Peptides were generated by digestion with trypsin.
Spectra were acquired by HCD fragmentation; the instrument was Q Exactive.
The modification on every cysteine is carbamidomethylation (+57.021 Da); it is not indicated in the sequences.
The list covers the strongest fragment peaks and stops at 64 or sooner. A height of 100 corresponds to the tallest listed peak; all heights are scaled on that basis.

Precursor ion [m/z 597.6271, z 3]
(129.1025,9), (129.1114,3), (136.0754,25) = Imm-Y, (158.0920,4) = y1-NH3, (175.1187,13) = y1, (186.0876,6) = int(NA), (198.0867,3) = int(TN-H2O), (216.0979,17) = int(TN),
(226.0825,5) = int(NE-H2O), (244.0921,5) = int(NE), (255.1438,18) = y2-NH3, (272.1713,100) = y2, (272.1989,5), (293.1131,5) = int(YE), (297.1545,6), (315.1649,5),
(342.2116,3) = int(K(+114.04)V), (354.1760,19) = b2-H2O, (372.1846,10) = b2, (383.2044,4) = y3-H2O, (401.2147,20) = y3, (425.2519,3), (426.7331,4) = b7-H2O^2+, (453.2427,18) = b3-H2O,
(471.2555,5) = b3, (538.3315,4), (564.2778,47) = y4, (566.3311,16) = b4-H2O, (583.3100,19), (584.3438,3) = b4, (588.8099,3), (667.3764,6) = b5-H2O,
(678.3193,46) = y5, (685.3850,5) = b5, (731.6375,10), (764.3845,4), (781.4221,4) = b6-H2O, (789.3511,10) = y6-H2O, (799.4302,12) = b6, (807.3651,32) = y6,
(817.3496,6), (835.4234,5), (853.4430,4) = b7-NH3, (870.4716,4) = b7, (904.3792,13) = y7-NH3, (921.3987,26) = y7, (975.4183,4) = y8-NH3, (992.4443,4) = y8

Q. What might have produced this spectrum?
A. EK(+114.04)VITNANENYEPR
Certainty: very high, 99%

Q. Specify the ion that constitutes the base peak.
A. The peak at m/z 272.1713 is the ion y2, which here means the last 2 residues (PR), charge 1+.

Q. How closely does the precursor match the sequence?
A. The error is 0.0 ppm relative to the theoretical m/z of 597.6271.

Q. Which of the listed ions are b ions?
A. b2, b3, b4, b5, b6 and b7.